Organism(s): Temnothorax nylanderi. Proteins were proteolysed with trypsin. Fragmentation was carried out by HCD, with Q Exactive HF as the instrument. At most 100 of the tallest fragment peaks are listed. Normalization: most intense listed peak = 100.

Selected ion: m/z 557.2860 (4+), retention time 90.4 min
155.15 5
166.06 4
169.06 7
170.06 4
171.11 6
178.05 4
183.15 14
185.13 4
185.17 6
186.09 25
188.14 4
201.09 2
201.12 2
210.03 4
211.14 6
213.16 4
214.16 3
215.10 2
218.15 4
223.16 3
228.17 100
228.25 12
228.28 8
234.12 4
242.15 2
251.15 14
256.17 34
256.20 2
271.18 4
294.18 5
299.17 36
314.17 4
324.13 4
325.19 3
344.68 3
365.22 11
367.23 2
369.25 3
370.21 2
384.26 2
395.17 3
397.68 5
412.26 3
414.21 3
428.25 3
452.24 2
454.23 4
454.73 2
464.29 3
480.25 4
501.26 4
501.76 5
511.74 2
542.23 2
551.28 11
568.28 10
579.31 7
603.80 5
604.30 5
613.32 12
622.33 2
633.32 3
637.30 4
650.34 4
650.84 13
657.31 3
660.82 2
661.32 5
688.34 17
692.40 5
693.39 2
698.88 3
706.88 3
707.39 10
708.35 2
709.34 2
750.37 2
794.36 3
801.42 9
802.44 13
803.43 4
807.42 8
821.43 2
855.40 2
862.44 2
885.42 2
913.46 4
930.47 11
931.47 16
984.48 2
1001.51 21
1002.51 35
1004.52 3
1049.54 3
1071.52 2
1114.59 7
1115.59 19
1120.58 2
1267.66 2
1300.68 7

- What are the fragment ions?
  y2-NH3 201.12 | y2 218.15 | a2 223.16 | b2 251.15 | GEH internal 324.13 | y3 365.22 | b7²⁺ 397.68 | b3 414.21 | b8²⁺ 454.23 | y4 464.29 | b9-H2O²⁺ 501.76 | b10²⁺ 568.28 | y5 579.31 | b11²⁺ 603.80 | b12²⁺ 660.82 | y6 692.40 | b7 794.36 | y7 807.42 | b9-H2O 1002.51

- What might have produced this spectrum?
  LHYGGEHLLDANVDIDVFAK, probability 0.99